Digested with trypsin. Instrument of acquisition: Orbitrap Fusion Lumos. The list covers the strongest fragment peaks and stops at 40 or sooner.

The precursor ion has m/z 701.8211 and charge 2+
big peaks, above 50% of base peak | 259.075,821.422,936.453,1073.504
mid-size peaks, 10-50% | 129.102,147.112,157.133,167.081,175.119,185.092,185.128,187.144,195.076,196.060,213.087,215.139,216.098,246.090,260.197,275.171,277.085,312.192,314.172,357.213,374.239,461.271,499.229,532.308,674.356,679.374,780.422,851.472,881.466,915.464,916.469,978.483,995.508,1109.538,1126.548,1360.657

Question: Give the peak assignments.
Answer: 147.112 = y1 +K; 260.197 = y2 +I; 374.239 = y3 +N; 461.271 = y4 +S; 532.308 = y5 +A; 679.374 = y6 +F; 780.422 = y7 +T; 881.466 = y8 +T; 995.508 = y9 +N; 1126.548 = y10 +M; 277.085 = b2 +EM[Oxidation]; 129.102 = y1-H2O; 357.213 = y3-NH3; 978.483 = y9-NH3; 1109.538 = y10-NH3; 213.087 = b2-CH4SO; 259.075 = b2-H2O; 216.098 = internal NT; 246.090 = internal MN

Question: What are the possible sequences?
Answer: EM[Oxidation]MNTTFASNIK - 99%

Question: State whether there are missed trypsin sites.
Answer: Missed cleavages: none.

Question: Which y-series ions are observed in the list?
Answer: y1, y2, y3, y4, y5, y6, y7, y8, y9 and y10.

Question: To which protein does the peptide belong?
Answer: Probable enoyl-CoA hydratase, mitochondrial (g.32777, A0A1B6FIZ5, Cuerna arida), residues 101 to 112.

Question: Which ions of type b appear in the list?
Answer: b2.